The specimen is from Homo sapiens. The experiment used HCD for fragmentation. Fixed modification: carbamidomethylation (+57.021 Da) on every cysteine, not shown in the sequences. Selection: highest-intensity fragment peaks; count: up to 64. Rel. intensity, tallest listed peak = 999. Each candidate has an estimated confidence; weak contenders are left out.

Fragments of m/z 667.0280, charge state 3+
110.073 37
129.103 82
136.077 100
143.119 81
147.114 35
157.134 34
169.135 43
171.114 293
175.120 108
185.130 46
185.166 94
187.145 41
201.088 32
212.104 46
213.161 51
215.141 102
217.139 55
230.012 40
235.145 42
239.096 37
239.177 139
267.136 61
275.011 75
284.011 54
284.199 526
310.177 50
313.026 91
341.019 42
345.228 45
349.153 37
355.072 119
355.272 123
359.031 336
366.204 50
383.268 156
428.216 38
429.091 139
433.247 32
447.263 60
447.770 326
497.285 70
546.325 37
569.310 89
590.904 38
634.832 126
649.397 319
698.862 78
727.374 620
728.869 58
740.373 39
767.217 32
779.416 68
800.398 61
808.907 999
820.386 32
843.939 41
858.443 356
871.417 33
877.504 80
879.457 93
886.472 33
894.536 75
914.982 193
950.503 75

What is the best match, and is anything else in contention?
VALVYGQMNEPPGARARVA
Certainty: confident

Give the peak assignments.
{"Y immonium": 136.077, "a2": 143.119, "internal AL-CO": 157.134, "b2": 171.114, "internal AL": 185.130, "internal LV-CO": 185.166, "internal LV": 213.161, "b3": 284.199, "y3": 345.228, "internal YGQ": 349.153, "a4": 355.272, "b4": 383.268, "internal LVYG": 433.247, "internal ALVY": 447.263, "y9++": 447.770, "b5": 546.325, "y11++": 569.310, "y12++": 634.832, "y13++": 698.862, "y14++": 727.374, "y15-NH3++": 800.398, "y15++": 808.907, "y16++": 858.443, "y9-NH3": 877.504, "y9": 894.536, "y17++": 914.982, "y18++": 950.503}

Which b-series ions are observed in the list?
b2, b3, b4 and b5.

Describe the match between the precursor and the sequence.
Calc. m/z 667.0229, error +7.6 ppm.

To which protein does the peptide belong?
ATP synthase F(1) complex subunit beta, mitochondrial (ATP5F1B, P06576), residues 265 to 283.

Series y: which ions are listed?
y3, y9, y11, y12, y13, y14, y15, y16, y17 and y18.